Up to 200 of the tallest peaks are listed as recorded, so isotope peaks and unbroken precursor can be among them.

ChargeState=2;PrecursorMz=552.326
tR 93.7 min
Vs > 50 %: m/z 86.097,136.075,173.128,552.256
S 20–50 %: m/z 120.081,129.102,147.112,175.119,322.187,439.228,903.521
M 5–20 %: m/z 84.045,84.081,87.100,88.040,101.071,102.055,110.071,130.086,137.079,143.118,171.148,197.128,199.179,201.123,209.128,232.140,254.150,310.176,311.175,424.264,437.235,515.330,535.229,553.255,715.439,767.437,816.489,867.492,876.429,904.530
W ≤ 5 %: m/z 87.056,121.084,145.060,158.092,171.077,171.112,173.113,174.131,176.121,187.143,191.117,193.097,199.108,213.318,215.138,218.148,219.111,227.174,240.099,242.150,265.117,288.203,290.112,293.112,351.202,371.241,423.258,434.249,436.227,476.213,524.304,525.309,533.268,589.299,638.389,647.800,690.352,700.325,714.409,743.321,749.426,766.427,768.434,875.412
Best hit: SISTSIVQLR, 99%
Calculated mass: 1102.6346 Da | Bonds covered: 6 of 9 | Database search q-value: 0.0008 | Source protein: Dynein heavy chain, cytoplasmic (DYN1, P36022) | Location: 620-629 | Measured neutral mass: 1102.637 Da
Peak identities:
- 84.045: immonium Q-NH3
- 86.097: immonium L/I
- 87.100: immonium L/I 13C
- 101.071: immonium Q
- 158.092: y1-NH3
- 173.128: a2
- 174.131: a2 13C
- 175.119: y1
- 176.121: y1 13C
- 201.123: b2
- 288.203: y2
- 515.330: y4
- 715.439: y6
- 816.489: y7
- 903.521: y8
- 904.530: y8 13C

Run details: The sample was obtained from Saccharomyces cerevisiae. Digestion protease: trypsin. The instrument in this experiment was Q Exactive.